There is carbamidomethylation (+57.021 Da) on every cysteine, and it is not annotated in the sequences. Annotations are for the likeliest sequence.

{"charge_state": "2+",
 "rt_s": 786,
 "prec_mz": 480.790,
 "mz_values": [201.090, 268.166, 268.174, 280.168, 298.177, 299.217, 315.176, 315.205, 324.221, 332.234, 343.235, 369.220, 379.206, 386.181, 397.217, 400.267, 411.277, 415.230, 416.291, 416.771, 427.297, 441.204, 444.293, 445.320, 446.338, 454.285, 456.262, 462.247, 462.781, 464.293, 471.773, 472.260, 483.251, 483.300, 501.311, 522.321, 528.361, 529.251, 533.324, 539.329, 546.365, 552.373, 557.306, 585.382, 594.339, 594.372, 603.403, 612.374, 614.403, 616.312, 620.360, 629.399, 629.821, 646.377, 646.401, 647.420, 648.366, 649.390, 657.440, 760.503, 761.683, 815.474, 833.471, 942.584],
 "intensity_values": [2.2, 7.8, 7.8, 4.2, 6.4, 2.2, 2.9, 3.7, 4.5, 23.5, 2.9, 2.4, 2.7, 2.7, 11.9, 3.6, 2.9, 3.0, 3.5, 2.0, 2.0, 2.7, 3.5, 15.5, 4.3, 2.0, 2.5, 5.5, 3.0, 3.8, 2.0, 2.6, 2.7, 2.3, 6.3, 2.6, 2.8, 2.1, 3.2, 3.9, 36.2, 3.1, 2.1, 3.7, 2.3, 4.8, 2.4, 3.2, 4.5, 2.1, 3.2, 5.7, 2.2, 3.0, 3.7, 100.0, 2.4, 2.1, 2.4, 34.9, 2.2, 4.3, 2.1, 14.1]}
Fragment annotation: 332.234 y3 +KGK, 445.320 y4 +I, 546.365 y5 +T, 647.420 y6 +T, 760.503 y7 +I, 201.090 b2 +EA, 315.205 y3-NH3, 528.361 y5-H2O, 397.217 b4-H2O
Top hit: EAITTIKGK [0.99]
Mods: none | Molecular formula: C42H77N11O14 | Share of listed intensity explained: 54% | Bonds covered: 5 of 8 | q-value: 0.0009 | Source protein: Large ribosomal subunit protein uL1y (RPL10AB, P59230) | Taxon: Arabidopsis thaliana | Order not shown by the fragments: E1-A2, K7-K9

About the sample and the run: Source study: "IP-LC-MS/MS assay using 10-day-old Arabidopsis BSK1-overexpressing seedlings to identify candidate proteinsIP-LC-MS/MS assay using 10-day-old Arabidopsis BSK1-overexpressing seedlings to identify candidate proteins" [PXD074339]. Sample species: Arabidopsis thaliana. Sample details: material: seedlings; time: 10 days; extract: anti-GFP immunoprecipitation. The protease used was trypsin. Data were collected with CID fragmentation on timsTOF Pro.